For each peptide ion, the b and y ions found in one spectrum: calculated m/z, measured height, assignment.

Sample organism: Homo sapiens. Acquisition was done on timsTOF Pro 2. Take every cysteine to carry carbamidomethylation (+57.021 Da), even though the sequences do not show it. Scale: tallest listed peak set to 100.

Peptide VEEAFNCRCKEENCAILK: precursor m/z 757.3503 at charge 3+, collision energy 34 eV
229.118 / 46 b2
358.161 / 63 b3
373.281 / 73 y3
429.198 / 61 b4
576.266 / 50 b5
604.349 / 76 y5
647.787 / 75 b10²⁺
690.309 / 50 b6
710.855 / 67 y11²⁺
712.308 / 100 b11²⁺
718.392 / 86 y6
847.434 / 75 y7
921.426 / 73 y14²⁺
949.385 / 38 b15²⁺
956.945 / 91 y15²⁺
976.477 / 38 y8
1005.927 / 83 b16²⁺
1006.441 / 74 b8
1021.466 / 91 y16²⁺
1062.469 / 87 b17²⁺
1085.988 / 71 y17²⁺

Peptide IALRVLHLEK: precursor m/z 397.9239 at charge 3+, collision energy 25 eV
276.155 / 68 y2
389.239 / 100 y3
402.266 / 75 b7²⁺
454.314 / 71 b4
504.322 / 89 y8²⁺
523.329 / 96 b9²⁺
526.298 / 8 y4
539.840 / 86 y9²⁺
553.382 / 39 b5
639.382 / 25 y5
666.466 / 71 b6
738.451 / 80 y6
803.525 / 91 b7

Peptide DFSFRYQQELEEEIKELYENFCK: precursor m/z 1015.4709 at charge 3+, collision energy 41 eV
568.255 / 30 y4
697.297 / 26 y5
860.361 / 32 y6
971.963 / 100 b15²⁺
973.445 / 26 y7
1036.484 / 62 b16²⁺
1102.487 / 22 y8
1230.582 / 43 y9
1314.611 / 35 b10

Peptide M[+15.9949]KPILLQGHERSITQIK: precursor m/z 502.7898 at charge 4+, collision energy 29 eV
260.197 / 67 y2
276.138 / 58 b2
486.274 / 100 b4
487.785 / 50 y8²⁺
489.303 / 51 y4
517.794 / 84 b9²⁺
556.315 / 41 y9²⁺
584.825 / 70 y10²⁺
599.359 / 50 b5
602.387 / 42 y5
648.855 / 89 y11²⁺
705.397 / 77 y12²⁺
712.443 / 27 b6
761.939 / 55 y13²⁺
810.948 / 61 b14²⁺
818.481 / 12 y14²⁺
845.520 / 32 y7
867.007 / 76 y15²⁺
974.563 / 43 y8
1168.643 / 11 y10

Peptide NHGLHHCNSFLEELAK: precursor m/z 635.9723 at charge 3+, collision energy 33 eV
218.150 / 19 y2
252.109 / 85 b2
348.670 / 100 b6²⁺
422.215 / 99 b4
460.277 / 64 y4
468.755 / 96 y8²⁺
559.274 / 54 b5
589.319 / 43 y5
602.757 / 97 b10²⁺
674.322 / 92 y11²⁺
696.332 / 7 b6
702.403 / 45 y6
723.820 / 66 b12²⁺
788.341 / 84 b13²⁺
827.904 / 72 y14²⁺
849.472 / 62 y7
856.363 / 57 b7
896.433 / 48 y15²⁺
936.504 / 55 y8
970.406 / 62 b8
1050.547 / 68 y9
1210.577 / 35 y10

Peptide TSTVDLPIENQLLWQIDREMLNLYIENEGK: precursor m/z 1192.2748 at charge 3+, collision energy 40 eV
389.203 / 8 b4
447.220 / 6 y4
504.230 / 12 b5
576.262 / 4 y5
617.314 / 16 b6
689.346 / 4 y6
804.906 / 8 y13²⁺
827.451 / 3 b8
852.410 / 2 y7
918.962 / 4 y15²⁺
956.494 / 6 b9
965.494 / 3 y8
982.991 / 5 y16²⁺
1062.060 / 5 b18²⁺
1070.536 / 3 b10
1076.031 / 5 y17²⁺
1079.537 / 4 y9
1192.102 / 4 b20²⁺
1192.621 / 100 y10
1198.595 / 3 b11
1248.644 / 8 b21²⁺
1310.165 / 5 y21²⁺
1311.679 / 2 b12
1362.207 / 7 b23²⁺
1374.687 / 5 y22²⁺
1479.755 / 7 y24²⁺
1500.281 / 4 b25²⁺
1536.297 / 3 y25²⁺
1593.811 / 6 y26²⁺